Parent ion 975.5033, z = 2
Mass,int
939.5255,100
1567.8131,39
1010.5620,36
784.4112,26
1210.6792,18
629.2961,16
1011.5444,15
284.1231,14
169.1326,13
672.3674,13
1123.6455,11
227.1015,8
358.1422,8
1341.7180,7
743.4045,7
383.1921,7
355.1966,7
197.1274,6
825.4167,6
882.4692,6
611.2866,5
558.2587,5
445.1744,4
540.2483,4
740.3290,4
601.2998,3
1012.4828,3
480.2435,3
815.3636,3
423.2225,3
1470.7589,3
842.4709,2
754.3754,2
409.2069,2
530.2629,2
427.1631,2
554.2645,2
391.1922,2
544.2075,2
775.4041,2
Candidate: GEPVPEMSLAPVAPALSER (very strong, 99%)
PTMs: none
Chemical formula: C85H140N22O28S
Precursor error: -0.4 ppm
Cleavages seen: 13 of 18
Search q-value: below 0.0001
Neutral mass: 1948.992 Da
Peak annotations:
ion	m/z
y3	391.19
y6	672.37
y7	743.40
y8	842.47
y9	939.53
y10	1010.56
y11	1123.65
y12	1210.68
y13	1341.72
y14	1470.76
y15	1567.81
y15^2	784.41
y17^2	882.47
b3	284.12
b4	383.19
b5	480.24
b7	740.33
y15-18^2	775.40
a4	355.20
internal PV-28	169.13
internal PV	197.13
internal EP	227.10
internal PEM	358.14
internal EPVP	423.22
internal PEMS	445.17
internal PVPEM	554.26
internal PEMSL	558.26
internal PEMSLA	629.30

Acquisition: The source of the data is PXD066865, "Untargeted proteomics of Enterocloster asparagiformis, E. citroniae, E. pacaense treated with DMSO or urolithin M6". Conditions of this sample: material: cell lysate; treatment: vehicle (DMSO); time: 4 h. Protease for the digest: trypsin. MS instrument: Orbitrap Fusion.